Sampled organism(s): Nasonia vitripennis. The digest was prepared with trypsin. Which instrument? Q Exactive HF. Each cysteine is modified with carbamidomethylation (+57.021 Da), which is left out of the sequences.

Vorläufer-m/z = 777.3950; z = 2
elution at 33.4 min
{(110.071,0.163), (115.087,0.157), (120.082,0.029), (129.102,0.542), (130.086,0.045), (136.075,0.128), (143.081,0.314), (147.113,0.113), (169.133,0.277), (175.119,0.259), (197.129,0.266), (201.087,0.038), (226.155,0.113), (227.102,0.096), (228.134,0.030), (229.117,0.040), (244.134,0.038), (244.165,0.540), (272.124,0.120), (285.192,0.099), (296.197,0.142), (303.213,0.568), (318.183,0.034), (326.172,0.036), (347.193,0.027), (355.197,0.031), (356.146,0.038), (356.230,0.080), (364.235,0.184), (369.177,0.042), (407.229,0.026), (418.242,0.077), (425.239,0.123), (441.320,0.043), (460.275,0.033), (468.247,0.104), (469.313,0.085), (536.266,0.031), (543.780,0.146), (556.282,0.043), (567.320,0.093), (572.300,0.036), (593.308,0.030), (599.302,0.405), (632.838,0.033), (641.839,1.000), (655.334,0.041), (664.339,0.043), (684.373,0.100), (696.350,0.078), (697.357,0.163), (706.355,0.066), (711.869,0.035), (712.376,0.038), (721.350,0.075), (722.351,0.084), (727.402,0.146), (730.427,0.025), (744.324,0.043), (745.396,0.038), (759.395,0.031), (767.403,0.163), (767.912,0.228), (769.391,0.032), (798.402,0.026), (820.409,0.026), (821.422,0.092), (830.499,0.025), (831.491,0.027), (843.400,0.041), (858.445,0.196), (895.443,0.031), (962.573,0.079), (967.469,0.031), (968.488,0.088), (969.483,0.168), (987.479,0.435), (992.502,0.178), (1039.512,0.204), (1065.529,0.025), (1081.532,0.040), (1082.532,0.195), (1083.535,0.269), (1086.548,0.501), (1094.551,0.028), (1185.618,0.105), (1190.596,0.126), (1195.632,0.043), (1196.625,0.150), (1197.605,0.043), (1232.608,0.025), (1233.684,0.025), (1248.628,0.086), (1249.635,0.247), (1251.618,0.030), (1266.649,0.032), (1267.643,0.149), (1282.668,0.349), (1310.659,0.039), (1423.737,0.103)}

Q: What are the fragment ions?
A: 115.087 = a2; 129.102 = y1-H2O; 130.086 = y1-NH3; 143.081 = b2; 147.113 = y1; 169.133 = int(PV-CO); 197.129 = int(PV); 201.087 = int(AE); 226.155 = y2-H2O; 227.102 = int(EP); 229.117 = int(VE); 244.165 = y2; 272.124 = b3; 296.197 = int(PVV); 326.172 = int(EPV); 355.197 = y3-H2O; 356.146 = int(PEE); 369.177 = b4; 425.239 = int(EPVV); 468.247 = b5; 543.780 = y9^2; 556.282 = int(PVVEM); 567.320 = b6; 593.308 = y10^2; 599.302 = y5; 632.838 = y11-H2O^2; 641.839 = y11^2; 684.373 = int(PVVEMK); 696.350 = b7; 697.357 = y12-H2O^2; 706.355 = y12^2; 727.402 = y6; 858.445 = y7; 987.479 = y8; 1086.548 = y9; 1185.618 = y10; 1282.668 = y11

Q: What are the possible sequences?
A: {"AAEPVVEMKPEEPK": 0.99}

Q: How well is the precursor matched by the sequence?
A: -3.4 ppm, based on a calculated m/z of 777.3976.